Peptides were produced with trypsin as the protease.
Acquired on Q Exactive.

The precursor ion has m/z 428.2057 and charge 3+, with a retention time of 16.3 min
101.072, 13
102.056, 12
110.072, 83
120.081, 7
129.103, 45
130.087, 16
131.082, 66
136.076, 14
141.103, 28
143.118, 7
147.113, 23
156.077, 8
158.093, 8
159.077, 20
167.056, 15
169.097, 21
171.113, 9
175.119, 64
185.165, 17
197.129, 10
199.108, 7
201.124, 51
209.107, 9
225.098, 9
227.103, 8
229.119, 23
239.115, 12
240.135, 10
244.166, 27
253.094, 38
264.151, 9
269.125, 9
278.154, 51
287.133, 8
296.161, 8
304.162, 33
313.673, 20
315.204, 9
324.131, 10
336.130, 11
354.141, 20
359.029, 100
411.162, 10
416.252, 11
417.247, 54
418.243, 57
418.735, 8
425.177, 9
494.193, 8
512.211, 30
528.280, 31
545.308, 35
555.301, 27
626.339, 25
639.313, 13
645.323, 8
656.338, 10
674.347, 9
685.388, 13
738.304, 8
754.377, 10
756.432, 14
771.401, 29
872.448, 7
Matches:
1. SADHTPEQIER (99%)
Modifications: none
Molecular formula: C52H83N17O21
Matched intensity: 43%
Backbone bonds with an ion: 8 of 10
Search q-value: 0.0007
Termini: one end was not made by the enzyme
Residues whose order the peaks leave open: S1-A2, D3-H4
Annotation:
101.072, 13 <imm. Q>
102.056, 12 <imm. E>
110.072, 83 <imm. H>
120.081, 7 <unknown>
129.103, 45 <unknown>
130.087, 16 <unknown>
131.082, 66 <a2>
136.076, 14 <unknown>
141.103, 28 <unknown>
143.118, 7 <unknown>
147.113, 23 <unknown>
156.077, 8 <unknown>
158.093, 8 <y1-NH3>
159.077, 20 <b2>
167.056, 15 <unknown>
169.097, 21 <unknown>
171.113, 9 <unknown>
175.119, 64 <y1>
185.165, 17 <unknown>
197.129, 10 <unknown>
199.108, 7 <unknown>
201.124, 51 <unknown>
209.107, 9 <unknown>
225.098, 9 <unknown>
227.103, 8 <unknown>
229.119, 23 <unknown>
239.115, 12 <unknown>
240.135, 10 <unknown>
244.166, 27 <unknown>
253.094, 38 <unknown>
264.151, 9 <y4-H2O 2+>
269.125, 9 <unknown>
278.154, 51 <unknown>
287.133, 8 <y2-NH3>
296.161, 8 <unknown>
304.162, 33 <y2>
313.673, 20 <unknown>
315.204, 9 <unknown>
324.131, 10 <int(ADH)>
336.130, 11 <int(DHT-H2O)>
354.141, 20 <int(DHT)>
359.029, 100 <unknown>
411.162, 10 <b4>
416.252, 11 <unknown>
417.247, 54 <y3>
418.243, 57 <unknown>
418.735, 8 <unknown>
425.177, 9 <b8-NH3 2+>
494.193, 8 <unknown>
512.211, 30 <b5>
528.280, 31 <y4-NH3>
545.308, 35 <y4>
555.301, 27 <unknown>
626.339, 25 <unknown>
639.313, 13 <unknown>
645.323, 8 <unknown>
656.338, 10 <y5-H2O>
674.347, 9 <y5>
685.388, 13 <unknown>
738.304, 8 <b7>
754.377, 10 <y6-NH3>
756.432, 14 <unknown>
771.401, 29 <y6>
872.448, 7 <y7>